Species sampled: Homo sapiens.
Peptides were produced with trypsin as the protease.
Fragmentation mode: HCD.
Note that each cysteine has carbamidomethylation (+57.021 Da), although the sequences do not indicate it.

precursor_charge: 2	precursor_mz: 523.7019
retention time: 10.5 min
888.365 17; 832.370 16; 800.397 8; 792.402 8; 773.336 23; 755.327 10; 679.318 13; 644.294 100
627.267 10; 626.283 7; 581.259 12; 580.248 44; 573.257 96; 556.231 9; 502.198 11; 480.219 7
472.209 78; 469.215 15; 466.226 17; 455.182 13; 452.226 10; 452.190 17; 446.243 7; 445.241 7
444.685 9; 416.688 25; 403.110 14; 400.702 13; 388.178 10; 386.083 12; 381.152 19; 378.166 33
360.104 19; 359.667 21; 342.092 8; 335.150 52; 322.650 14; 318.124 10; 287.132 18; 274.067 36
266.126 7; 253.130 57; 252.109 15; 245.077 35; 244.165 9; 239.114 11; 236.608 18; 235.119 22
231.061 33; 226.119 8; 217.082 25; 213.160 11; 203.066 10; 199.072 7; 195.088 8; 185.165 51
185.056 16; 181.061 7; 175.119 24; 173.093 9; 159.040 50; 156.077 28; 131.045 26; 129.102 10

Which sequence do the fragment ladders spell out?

Precursor m/z 523.7019 at 2+ works out to 1045.389 Da neutral mass.

The y-ion series, read from the C-terminus, with a start of 19.018 (water plus a proton):
y1 175.119: +156.101 = R
y2 335.150: +160.031 = C(+57.02)
y3 472.209: +137.059 = H
y4 573.257: +101.048 = T
y5 644.294: +71.037 = A
y6 773.336: +129.042 = E
y7 888.365: +115.029 = D
MH+ - last y ion: 158.03 = D with the terminal +43.01

In the b series, reading runs from the N-terminus and begins at a proton (1.007):
b1 159.040: +158.033 = D with the terminal +43.01
b2 274.067: +115.027 = D
b3 403.110: +129.043 = E

It matches (carb)-DDEATHCR, which is 1045.388 Da by calculation.

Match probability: 0.99
Peak annotations:
mz,ion
131.045,a1
159.040,b1
173.093,internal AT
175.119,y1
217.082,internal DE-CO
239.114,internal TH
245.077,internal DE
274.067,b2
287.132,y4(2+)
318.124,y2-NH3
322.650,y5(2+)
335.150,y2
378.166,y6-H2O(2+)
403.110,b3
444.685,y7(2+)
455.182,y3-NH3
472.209,y3
556.231,y4-NH3
573.257,y4
626.283,y5-H2O
627.267,y5-NH3
644.294,y5
755.327,y6-H2O
773.336,y6
888.365,y7